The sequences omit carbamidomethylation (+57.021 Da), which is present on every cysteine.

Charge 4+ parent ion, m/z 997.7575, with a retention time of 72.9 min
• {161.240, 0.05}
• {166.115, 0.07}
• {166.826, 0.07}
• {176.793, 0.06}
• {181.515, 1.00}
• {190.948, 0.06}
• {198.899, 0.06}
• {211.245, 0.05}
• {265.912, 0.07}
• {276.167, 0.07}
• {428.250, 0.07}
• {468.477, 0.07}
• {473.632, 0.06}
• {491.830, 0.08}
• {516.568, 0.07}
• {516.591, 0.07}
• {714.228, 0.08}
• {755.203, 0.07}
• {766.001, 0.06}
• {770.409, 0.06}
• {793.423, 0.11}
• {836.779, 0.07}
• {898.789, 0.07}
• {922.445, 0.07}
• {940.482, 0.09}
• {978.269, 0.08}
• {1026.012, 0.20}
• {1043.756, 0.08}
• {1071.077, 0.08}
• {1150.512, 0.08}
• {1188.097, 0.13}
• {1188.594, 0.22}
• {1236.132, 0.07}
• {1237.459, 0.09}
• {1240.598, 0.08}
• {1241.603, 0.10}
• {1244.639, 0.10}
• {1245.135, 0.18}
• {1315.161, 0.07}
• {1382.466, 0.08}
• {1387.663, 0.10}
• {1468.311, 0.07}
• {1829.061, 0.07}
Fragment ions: 276.17 = y2, 793.42 = y7, 940.48 = y8, 1188.10 = b23(2+), 1188.59 = b23(2+)+i, 1236.13 = b24-17(2+), 1240.60 = y11, 1241.60 = y11+i, 1244.64 = b24(2+), 1245.14 = b24(2+)+i, 1387.66 = y12
Plausible peptides:
#1 ATAAGQKPFAAFLSCADSRVPVEIIFDQGFGDVFVTR (prob. 60%)

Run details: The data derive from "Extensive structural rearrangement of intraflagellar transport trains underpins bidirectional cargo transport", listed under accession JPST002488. Organism(s): Chlamydomonas reinhardtii. Digest: trypsin. Source instrument: Orbitrap Eclipse.